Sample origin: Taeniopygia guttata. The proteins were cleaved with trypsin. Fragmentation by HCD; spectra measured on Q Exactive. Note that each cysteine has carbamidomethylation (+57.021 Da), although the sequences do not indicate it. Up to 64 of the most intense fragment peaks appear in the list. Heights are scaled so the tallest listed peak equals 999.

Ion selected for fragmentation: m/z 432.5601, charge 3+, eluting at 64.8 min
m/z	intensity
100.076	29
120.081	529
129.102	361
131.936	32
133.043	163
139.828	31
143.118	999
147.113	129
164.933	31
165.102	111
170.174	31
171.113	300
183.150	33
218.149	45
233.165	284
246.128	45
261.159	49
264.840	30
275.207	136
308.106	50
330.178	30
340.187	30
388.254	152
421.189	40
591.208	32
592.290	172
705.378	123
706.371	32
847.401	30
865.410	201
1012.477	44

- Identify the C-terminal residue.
  Lysine (K).

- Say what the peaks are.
  y1 147.113
y2 275.207
y5 592.290
y6 705.378
y7 865.410
y8 1012.477
b2 171.113
y1-H2O 129.102
y7-H2O 847.401
a2 143.118
internal LF-CO 233.165
internal LF 261.159
internal FC 308.106
internal LFC 421.189
imm. F 120.081
imm. C(cam) 133.043

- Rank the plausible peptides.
  1. AVLFCLSDDKK (confidence 0.99)